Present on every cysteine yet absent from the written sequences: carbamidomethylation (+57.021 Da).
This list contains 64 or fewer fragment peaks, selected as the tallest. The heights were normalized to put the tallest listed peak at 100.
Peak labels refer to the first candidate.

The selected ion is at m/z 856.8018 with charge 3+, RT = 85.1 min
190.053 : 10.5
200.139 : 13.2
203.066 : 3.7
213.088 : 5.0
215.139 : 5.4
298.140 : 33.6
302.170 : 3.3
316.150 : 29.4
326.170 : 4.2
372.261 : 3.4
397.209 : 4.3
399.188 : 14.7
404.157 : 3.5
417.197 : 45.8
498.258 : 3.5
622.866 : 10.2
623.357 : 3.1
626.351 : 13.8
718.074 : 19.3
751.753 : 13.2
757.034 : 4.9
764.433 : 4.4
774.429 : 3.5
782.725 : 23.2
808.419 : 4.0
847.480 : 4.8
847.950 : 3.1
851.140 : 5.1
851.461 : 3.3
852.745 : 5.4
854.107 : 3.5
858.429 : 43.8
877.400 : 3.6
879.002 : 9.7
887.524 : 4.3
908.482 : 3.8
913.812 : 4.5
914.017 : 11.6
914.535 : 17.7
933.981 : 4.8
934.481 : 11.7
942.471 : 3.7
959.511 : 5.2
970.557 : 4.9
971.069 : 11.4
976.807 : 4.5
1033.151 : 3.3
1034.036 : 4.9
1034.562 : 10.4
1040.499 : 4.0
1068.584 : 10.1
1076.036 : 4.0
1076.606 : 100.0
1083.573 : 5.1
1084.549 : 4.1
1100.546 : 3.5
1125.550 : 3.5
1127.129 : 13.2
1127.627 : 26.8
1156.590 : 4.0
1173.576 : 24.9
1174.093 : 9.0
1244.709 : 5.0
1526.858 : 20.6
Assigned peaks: y3 +PKK = 372.261, y7 = 774.429, y8 +L = 887.524, y11²⁺ +PLF = 622.866, y14 +PGQ = 1526.858, y17²⁺ +ATK = 914.017, y18²⁺ +I = 970.557, y20²⁺ +PD = 1076.606, y21²⁺ +T = 1127.129, y21³⁺ = 751.753, b2 +DS = 203.066, b3 +I = 316.150, b4 +T = 417.197, b3-H2O = 298.140, b4-H2O = 399.188, internal-PD = 213.088, internal-IT = 215.139, internal-SIT = 302.170, internal-PDI = 326.170, internal-PDIA = 397.209, internal-PDIAT = 498.258, internal-PDIATK = 626.351, y21²⁺ iso1 = 1127.627
Proposed peptides: {"DSITPDIATKPGQPLFLDSISPKK": "90%"}
Mods: none | Molecular formula: C116H190N28O37 | Error: -0.4 ppm | Intensity explained: 53% | Cleavages seen: 10 of 23 | Species: Homo sapiens | Observed mass: 2567.384 Da

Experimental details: Species: Homo sapiens. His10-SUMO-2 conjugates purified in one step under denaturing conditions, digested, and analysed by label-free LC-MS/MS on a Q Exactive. The sample: strain: U2OS; treatment: hydroxyurea; time: 2 h; extract: His10-SUMO-2 conjugate purification (denaturing). Digest: trypsin. Peptides were fragmented with HCD.